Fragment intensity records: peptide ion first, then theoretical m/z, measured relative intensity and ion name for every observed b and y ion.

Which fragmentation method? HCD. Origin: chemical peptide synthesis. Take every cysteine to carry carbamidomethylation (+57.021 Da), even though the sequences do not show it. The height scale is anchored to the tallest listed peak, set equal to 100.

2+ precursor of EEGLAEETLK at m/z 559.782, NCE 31
147.113,6 y1
259.092,9 b2
260.197,5 y2
316.114,6 b3
345.687,1 y6^2+
361.245,9 y3
402.229,2 y7^2+
490.287,14 y4
500.235,2 b5
619.330,34 y5
690.367,100 y6
803.451,6 y7
860.472,41 y8
989.515,2 y9

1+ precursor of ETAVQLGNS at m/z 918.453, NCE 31
220.093,10 y2
231.098,7 b2
277.114,9 y3
302.135,100 b3
390.198,22 y4
401.203,72 b4
518.257,33 y5
529.262,45 b5
642.346,23 b6
699.367,9 b7

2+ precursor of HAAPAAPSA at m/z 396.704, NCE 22
177.087,2 y2
209.103,5 b2
260.137,3 b6^2+
274.140,55 y3
280.140,12 b3
308.664,5 b7^2+
345.177,3 y4
352.180,2 b8^2+
448.230,10 b5
519.267,100 b6
703.352,2 b8

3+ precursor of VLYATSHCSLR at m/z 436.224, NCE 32
175.119,65 y1
213.160,35 b2
288.203,6 y2
336.666,61 y5^2+
375.235,25 y3
380.182,49 y6^2+
430.706,62 y7^2+
466.224,85 y8^2+
466.718,49 b8^2+
535.266,96 y4
547.756,51 y9^2+
604.298,7 y10^2+
672.325,58 y5
759.357,79 y6
860.404,100 y7
931.441,56 y8
932.429,37 b8

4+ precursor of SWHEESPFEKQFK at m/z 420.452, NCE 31
147.113,47 y1
206.092,2 b3^2+
274.119,3 b2
275.671,9 y4^2+
294.181,32 y2
308.504,20 y7^3+
335.135,8 b5^2+
340.192,3 y5^2+
378.651,9 b6^2+
411.178,25 b3
413.727,19 y6^2+
422.240,28 y3
427.177,9 b7^2+
462.253,100 y7^2+
469.230,80 y11^3+
505.769,45 y8^2+
531.256,48 y12^3+
540.220,11 b4
550.335,46 y4
570.290,5 y9^2+
634.812,22 y10^2+
669.263,43 b5
679.377,70 y5
703.341,42 y11^2+
756.295,23 b6
826.446,52 y6
923.499,23 y7
1010.531,5 y8
1139.573,4 y9

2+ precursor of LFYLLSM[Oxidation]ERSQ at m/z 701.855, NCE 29
147.076,2 y1
234.108,2 y2
261.160,100 b2
390.210,5 y3
424.223,92 b3
433.705,6 y7^2+
490.247,3 y8^2+
519.252,13 y4
537.307,24 b4
571.779,12 y9^2+
645.313,2 y10^2+
650.391,4 b5
666.288,17 y5
753.320,95 y6
866.404,86 y7
979.488,43 y8
1142.551,48 y9
1169.602,3 b9
1289.620,4 y10

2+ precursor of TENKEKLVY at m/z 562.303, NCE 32
182.081,92 y1
231.098,100 b2
281.150,60 y2
345.140,12 b3
365.690,8 b6^2+
390.237,3 y6^2+
394.234,2 y3
422.232,52 b7^2+
447.258,27 y7^2+
471.766,60 b8^2+
473.235,14 b4
511.779,8 y8^2+
522.329,15 y4
602.278,39 b5
651.371,17 y5
730.373,37 b6
779.466,19 y6
843.457,63 b7
893.509,33 y7
942.525,25 b8
1022.552,3 y8

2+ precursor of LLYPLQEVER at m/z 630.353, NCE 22
227.175,47 b2
390.239,23 b3
435.738,33 y7^2+
517.269,100 y8^2+
532.273,2 y4
573.811,1 y9^2+
660.331,3 y5
773.415,2 y6
870.468,78 y7
1033.531,24 y8

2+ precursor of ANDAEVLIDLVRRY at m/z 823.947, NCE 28
186.087,3 b2
301.114,8 b3
338.182,6 y2
372.151,5 b4
501.194,10 b5
524.319,4 y8^2+
573.853,19 y9^2+
600.262,10 b6
638.375,3 y10^2+
673.893,100 y11^2+
706.436,47 y5
713.346,8 b7
731.407,9 y12^2+
733.410,19 b13^2+
821.463,3 y6
826.430,4 b8
934.547,1 y7
941.457,7 b9

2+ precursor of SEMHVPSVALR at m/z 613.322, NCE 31
175.119,4 y1
217.082,7 b2
439.764,8 y8^2+
485.181,31 b4
505.284,7 y9^2+
545.341,1 y5
584.250,19 b5
642.393,100 y6
741.462,24 y7
878.521,9 y8
1009.561,3 y9

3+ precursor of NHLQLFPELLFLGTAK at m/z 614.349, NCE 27
147.113,3 y1
218.150,3 y2
247.130,3 b4^2+
252.109,5 b2
303.672,5 b5^2+
318.689,2 y6^2+
319.198,6 y3
365.193,7 b3
375.231,3 y7^2+
376.219,21 y4
377.206,8 b6^2+
425.732,6 b7^2+
431.773,2 y8^2+
489.303,23 y5
490.253,8 b8^2+
493.252,24 b4
544.821,100 y10^2+
546.795,15 b9^2+
603.338,8 b10^2+
606.336,89 b5
618.355,7 y11^2+
636.372,72 y6
676.872,2 b11^2+
749.456,53 y7
753.404,85 b6
862.540,33 y8
979.500,40 b8
991.582,14 y9
1088.635,58 y10
1092.584,22 b9
1205.668,4 b10

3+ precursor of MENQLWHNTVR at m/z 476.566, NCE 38
175.119,39 y1
261.090,15 b2
274.187,8 y2
313.672,27 y5^2+
375.133,2 b3
375.235,15 y3
406.712,10 y6^2+
463.254,3 y7^2+
489.278,62 y4
527.283,1 y8^2+
584.305,2 y9^2+
626.337,100 y5
812.416,83 y6
925.500,33 y7
1053.559,5 y8